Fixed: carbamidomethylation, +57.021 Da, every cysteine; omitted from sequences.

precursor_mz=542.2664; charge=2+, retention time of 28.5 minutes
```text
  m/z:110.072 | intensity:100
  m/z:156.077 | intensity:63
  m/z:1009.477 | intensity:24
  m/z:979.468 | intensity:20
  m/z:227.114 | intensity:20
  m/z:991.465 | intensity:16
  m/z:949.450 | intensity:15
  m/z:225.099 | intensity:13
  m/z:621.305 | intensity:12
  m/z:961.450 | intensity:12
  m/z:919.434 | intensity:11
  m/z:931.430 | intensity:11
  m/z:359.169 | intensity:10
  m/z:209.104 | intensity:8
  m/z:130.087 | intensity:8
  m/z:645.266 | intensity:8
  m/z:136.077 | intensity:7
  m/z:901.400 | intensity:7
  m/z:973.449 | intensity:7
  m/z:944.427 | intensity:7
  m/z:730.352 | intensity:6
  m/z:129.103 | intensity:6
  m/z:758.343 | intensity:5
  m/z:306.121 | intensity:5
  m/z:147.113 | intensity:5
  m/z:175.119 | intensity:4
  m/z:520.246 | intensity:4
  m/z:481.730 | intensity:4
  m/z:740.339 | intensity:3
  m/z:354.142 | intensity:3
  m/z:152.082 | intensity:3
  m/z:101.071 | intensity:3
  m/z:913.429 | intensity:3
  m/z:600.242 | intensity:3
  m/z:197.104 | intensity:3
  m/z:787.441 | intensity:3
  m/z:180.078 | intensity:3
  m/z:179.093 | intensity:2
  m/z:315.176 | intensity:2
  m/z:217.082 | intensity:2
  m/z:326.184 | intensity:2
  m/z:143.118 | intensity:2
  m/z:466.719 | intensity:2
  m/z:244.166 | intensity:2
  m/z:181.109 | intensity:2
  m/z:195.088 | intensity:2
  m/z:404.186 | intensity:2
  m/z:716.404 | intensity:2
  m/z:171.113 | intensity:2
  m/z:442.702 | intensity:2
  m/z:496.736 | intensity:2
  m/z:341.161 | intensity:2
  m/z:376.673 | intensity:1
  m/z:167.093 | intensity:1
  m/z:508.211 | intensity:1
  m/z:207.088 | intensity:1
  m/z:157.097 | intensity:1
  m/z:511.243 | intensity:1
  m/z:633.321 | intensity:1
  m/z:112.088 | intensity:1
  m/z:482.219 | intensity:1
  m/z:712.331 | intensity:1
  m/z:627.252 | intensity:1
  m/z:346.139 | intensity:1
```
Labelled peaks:
156.077,y1
227.114,y2
326.184,y3
225.099,b2
354.142,b3
645.266,b6
758.343,b7
209.104,y2-H2O
207.088,b2-H2O
627.252,b6-H2O
740.339,b7-H2O
197.104,a2
730.352,a7
143.118,int GL-CO
171.113,int GL
217.082,int SE
110.072,Imm-H
136.077,Imm-Y
Plausible peptides:
  HSEYAGLVAH (99%)
Monoisotopic mass: 1082.5145 Da
Mass error: +3.4 ppm
Intensity explained: 51%
Cleavages seen: 6 of 9
Protein: N-acetyltransferase domain-containing protein (HMPREF9195_01994, A0AA87NP81)
Residues: 82-91

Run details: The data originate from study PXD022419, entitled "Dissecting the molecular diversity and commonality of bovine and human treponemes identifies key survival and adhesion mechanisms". Recorded for this sample: organism: Treponema sp. T19; material: cell pellet. The peptides come from proteins digested with trypsin. Acquisition instrument: Q Exactive.